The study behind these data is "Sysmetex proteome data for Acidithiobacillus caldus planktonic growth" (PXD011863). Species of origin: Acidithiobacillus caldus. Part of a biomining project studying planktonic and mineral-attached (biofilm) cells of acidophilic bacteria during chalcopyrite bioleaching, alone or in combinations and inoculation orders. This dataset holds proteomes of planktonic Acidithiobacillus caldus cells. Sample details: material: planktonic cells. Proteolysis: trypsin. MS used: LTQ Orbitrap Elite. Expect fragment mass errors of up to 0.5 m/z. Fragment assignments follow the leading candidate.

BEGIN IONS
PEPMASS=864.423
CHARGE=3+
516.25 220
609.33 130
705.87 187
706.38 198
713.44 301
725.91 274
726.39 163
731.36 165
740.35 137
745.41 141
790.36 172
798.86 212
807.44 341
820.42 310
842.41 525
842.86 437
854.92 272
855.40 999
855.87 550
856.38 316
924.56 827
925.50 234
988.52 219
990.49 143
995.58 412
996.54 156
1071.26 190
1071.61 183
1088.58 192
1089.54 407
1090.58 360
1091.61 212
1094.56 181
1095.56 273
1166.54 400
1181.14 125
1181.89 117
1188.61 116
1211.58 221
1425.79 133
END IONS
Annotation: 609.33 -> y5 | 924.56 -> y8 | 995.58 -> y9 | 1094.56 -> y10 | 1425.79 -> y13 | 713.44 -> y13++ | 1095.56 -> y20++ | 798.86 -> b15++ | 740.35 -> b14-H2O++ | 790.36 -> b15-NH3++ or b15-H2O++ | 1166.54 -> b11 or b22++ | 925.50 -> y8 iso1 | 996.54 -> y9 iso1
Top hit: SADKFESGTGWPSFVAPFAPDHLK, probability 90%
Modified residues: none
Molecular formula: C121H171N29O35
Theoretical neutral mass: 2590.2492 Da
Bond coverage: 6 of 23
Species: Acidithiobacillus caldus
Measured neutral mass: 2590.247 Da